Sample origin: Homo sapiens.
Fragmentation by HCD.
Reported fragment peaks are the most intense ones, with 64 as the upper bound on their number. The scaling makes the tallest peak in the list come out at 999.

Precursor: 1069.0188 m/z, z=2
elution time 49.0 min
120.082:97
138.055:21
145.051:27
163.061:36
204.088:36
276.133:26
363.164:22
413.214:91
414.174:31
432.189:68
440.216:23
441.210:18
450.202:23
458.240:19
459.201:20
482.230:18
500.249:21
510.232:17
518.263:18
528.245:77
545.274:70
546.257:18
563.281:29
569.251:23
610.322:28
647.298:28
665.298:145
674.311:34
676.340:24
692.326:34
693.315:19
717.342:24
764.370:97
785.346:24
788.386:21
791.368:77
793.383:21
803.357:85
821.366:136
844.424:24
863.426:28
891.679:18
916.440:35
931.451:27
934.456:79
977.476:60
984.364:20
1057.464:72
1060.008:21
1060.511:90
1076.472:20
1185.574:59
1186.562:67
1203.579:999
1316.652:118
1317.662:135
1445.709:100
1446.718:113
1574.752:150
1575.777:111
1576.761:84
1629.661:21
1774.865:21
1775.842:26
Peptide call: GAFSSIEEIPENVVHDHEK, probability 0.99
Modified residues: none
Molecular formula: C93H141N25O33
Matched intensity: 79%
Protein: Carbohydrate sulfotransferase 10 (CHST10, O43529)
Stretches of unproven order: G1-F3, P10-E11, E18-K19
Peaks accounted for:
120.082,imm. F
276.133,b3+
363.164,b4+
413.214,y3+
432.189,b5-H2O+
440.216,internal PENV
450.202,b5+
510.232,y4-H2O+
528.245,y4+
545.274,b6-H2O+
563.281,b6+
647.298,y5-H2O+
665.298,y5+
674.311,b7-H2O+
676.340,internal PENVVH
692.326,b7+
764.370,y6+
803.357,b8-H2O+
821.366,b8+
844.424,y14++
863.426,y7+
916.440,b9-H2O+
931.451,b17++
934.456,b9+
977.476,y8+
1060.008,precursor-H2O++
1060.511,precursor-NH3++
1185.574,y10-H2O+
1186.562,y10-NH3+
1203.579,y10+
1316.652,y11+
1317.662,y11+ isotope
1445.709,y12+
1446.718,y12+ isotope
1574.752,y13+
1774.865,y15+